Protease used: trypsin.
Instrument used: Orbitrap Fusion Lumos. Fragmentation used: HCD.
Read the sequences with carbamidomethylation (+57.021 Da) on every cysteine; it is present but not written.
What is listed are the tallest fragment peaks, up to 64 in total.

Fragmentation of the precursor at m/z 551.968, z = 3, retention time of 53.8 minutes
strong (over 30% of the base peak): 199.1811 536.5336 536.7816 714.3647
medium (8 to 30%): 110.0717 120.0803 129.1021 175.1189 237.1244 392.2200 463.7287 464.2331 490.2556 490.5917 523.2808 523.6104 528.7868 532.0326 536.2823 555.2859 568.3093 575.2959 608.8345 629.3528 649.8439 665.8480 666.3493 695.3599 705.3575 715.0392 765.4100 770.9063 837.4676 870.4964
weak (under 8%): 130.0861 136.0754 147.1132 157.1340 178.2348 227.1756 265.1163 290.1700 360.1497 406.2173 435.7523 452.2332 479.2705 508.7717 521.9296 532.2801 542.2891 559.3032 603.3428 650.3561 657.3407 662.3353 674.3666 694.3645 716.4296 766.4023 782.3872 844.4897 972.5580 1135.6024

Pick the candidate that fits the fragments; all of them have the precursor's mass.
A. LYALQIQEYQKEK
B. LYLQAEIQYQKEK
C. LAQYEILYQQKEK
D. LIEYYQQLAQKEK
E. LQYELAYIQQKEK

Answer: D

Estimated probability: 99%
Peak labels: 147.11 y1 +K; 603.34 y5; 716.43 y6 +L; 844.49 y7 +Q; 972.56 y8 +Q; 1135.60 y9 +Y; 568.31 y9^2+; 649.84 y10^2+ +Y; 714.36 y11^2+ +E; 770.91 y12^2+ +I; 227.18 b2 +LI; 129.10 y1-H2O; 130.09 y1-NH3; 559.30 y9-H2O^2+; 705.36 y11-H2O^2+; 199.18 a2; 136.08 imm Y